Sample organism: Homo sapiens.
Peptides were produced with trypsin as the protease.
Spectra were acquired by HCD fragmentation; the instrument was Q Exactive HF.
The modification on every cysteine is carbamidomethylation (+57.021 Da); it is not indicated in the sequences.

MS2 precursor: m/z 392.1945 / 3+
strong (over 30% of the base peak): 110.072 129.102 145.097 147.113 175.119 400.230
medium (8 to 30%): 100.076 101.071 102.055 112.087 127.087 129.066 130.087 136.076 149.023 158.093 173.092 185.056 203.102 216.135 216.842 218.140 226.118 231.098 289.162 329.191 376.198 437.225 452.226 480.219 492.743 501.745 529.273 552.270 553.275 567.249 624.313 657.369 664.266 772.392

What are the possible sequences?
{"ATETDKEPQR": 0.99}

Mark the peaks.
- y1, 175.119
- y3, 400.230
- y4, 529.273
- y5, 657.369
- y5²⁺, 329.191
- y6, 772.392
- y7²⁺, 437.225
- y8²⁺, 501.745
- y9²⁺, 552.270
- b2, 173.092
- y1-NH3, 158.093
- y8-H2O²⁺, 492.743
- a2, 145.097
- int. TE-CO, 203.102
- int. PQ, 226.118
- int. TE, 231.098
- immonium Q, 101.071
- immonium E, 102.055
- immonium R-NH3, 112.087

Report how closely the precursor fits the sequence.
Calculation gives m/z 392.1948, hence an error of -0.8 ppm.